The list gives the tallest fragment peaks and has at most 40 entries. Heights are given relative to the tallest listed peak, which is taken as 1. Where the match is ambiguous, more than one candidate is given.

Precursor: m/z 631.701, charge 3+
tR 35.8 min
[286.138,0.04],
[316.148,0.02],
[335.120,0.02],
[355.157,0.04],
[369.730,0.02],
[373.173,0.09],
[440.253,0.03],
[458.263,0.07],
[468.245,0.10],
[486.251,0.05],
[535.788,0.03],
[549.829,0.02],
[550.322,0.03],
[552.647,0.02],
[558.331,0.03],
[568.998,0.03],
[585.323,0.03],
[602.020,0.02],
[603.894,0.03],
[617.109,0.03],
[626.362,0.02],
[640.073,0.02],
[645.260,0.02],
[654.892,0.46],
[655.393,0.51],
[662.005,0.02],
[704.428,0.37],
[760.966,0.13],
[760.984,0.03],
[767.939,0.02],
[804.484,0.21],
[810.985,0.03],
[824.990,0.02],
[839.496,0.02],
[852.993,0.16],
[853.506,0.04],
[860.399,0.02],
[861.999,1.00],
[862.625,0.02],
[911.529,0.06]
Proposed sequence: AVDSLVPIGRGQRELIIG (90%)
Chemical formula: C83H145N25O25
Theoretical neutral mass: 1892.0843 Da
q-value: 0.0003
Stretches of unproven order: P7-I8, G9-I16, I17-G18
Annotation: 549.83 y10^2 | 654.89 y12^2 | 704.43 y13^2 | 760.97 y14^2 | 804.48 y15^2 | 862.00 y16^2 | 911.53 y17^2 | 286.14 b3 | 373.17 b4 | 486.25 b5 | 585.32 b6 | 852.99 b16^2 | 355.16 b4-H2O | 468.25 b5-H2O | 458.26 a5 | 316.15 internal-DSL | 655.39 y12^2 iso1

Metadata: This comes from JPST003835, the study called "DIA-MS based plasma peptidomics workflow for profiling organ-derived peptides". Sample from Mus musculus. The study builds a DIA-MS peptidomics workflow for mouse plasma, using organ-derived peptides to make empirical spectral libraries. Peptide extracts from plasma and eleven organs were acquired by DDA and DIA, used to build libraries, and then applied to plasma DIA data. Recorded for this sample: material: kidney; extract: endogenous peptide extract. Protease treatment was omitted before the peptides were measured. Which instrument? timsTOF HT.